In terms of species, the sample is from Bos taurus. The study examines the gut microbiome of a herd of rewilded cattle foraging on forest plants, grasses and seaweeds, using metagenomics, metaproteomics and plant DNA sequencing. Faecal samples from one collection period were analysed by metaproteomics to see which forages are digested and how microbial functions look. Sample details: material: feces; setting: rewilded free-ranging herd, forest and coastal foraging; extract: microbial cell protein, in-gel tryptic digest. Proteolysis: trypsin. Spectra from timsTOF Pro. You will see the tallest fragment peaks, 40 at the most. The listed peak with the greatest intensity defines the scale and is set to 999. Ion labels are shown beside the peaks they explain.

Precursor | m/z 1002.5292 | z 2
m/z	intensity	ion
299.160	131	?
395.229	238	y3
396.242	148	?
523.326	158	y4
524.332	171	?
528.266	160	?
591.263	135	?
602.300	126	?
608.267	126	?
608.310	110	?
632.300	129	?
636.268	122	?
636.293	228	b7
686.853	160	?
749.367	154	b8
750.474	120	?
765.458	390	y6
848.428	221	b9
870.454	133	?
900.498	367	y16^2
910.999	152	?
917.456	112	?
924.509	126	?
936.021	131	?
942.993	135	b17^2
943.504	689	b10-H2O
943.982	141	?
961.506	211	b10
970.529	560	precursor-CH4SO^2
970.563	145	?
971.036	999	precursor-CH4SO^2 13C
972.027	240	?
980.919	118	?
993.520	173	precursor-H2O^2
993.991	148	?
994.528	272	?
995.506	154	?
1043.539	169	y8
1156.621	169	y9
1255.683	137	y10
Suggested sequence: GM(ox)GGAFVLVLYDEIKKFT, 99%
Calculated monoisotopic mass: 2003.0438 Da; Bonds covered: 9 of 17; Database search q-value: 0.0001; Measured neutral mass: 2003.044 Da